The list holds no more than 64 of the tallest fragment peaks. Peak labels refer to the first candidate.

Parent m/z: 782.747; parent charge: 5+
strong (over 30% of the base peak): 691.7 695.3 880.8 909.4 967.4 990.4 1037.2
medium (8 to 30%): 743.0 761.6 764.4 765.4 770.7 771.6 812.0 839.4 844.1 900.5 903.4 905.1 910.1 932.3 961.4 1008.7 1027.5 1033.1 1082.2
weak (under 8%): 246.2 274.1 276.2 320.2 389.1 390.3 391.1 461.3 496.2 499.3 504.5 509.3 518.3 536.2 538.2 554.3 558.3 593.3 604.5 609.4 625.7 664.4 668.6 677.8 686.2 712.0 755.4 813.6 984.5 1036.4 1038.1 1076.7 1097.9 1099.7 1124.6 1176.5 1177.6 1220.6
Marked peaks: 880.8 (y22³⁺); 274.1 (b2); 389.1 (b3); 536.2 (b4); 593.3 (b5); 664.4 (b6); 961.4 (b18²⁺); 246.2 (a2)
Top hit: SWDFGAFQSSSATDSSMEEIFQ(deam)HLMAYHQEASKR - 0.30 or SWDFGAFQ(deam)SSSATDSSMEEIFQHLMAYHQEASKR - 0.20 or SWDFGAFQSSSATDSSMEEIFQHLMAYHQEASKR at M+1 - 0.15 or SWDFGAFQSSSATDSSMEEIFQHLMAYHQ(deam)EASKR - 0.10 or anything else - 0.25
Observed mass: 3908.699 Da

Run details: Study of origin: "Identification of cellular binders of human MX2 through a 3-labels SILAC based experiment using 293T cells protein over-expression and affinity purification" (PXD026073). The material is from Homo sapiens. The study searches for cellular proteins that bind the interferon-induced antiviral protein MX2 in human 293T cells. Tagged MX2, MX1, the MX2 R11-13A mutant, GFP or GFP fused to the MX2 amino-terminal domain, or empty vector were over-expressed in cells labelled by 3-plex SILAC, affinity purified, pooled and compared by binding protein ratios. Conditions of this sample: strain: 293T; material: cell lysate; extract: streptavidin affinity purification. Peptides were generated by digestion with trypsin. Measured on LTQ Orbitrap Velos. Fragments were measured at unit resolution, so match them within 0.5 m/z.